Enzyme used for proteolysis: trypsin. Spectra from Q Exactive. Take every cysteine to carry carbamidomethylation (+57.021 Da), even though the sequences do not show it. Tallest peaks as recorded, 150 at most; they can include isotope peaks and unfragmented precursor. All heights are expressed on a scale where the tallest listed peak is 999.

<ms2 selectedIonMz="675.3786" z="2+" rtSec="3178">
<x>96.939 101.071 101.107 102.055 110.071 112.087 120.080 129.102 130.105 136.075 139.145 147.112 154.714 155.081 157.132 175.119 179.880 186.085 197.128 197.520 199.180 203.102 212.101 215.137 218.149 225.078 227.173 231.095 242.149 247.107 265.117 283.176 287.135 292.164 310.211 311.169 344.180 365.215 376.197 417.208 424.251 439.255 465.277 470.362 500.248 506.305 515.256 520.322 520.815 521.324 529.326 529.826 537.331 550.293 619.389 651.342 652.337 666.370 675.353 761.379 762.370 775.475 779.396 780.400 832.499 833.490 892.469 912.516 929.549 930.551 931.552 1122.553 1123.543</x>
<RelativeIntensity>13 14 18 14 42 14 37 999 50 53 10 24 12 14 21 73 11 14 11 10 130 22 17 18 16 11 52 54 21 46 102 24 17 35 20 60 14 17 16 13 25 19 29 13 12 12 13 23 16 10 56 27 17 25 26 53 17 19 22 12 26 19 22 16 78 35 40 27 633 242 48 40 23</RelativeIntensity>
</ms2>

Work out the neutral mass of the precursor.
A neutral mass of 1348.743 Da follows from (m/z − 1.00728) × 2.

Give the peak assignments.
y1 at 175.119; y4 at 506.305; y5 at 619.389; y7 at 775.475; y8 at 832.499; y9 at 929.549; y9 2+ at 465.277; y10 2+ at 529.326; y3-NH3 at 376.197; y9-NH3 at 912.516; y10-NH3 2+ at 520.815; b4-H2O at 500.248; a1 at 102.055; a2 at 265.117; precursor-H2O 2+ at 666.370; PGG internal at 212.101; KPG internal at 283.176; PGGV internal at 311.169; PGGVI internal at 424.251; Imm-K at 101.107; Imm-R-NH3 at 112.087; Imm-F at 120.080; Imm-Y at 136.075; y10 2+ isotope at 529.826; y9 isotope at 930.551; y9 2nd isotope at 931.552

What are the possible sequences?
1. EYKPGGVILFAR	very strong
Likely co-fragmented peptide: ILTEIQTGQFAK, 2+, precursor 674.87. Ions: y1 at 147.112; y2 at 218.149; b2 at 227.173; y3 at 365.215; y5 at 550.293; y6 at 651.342; y7 at 779.396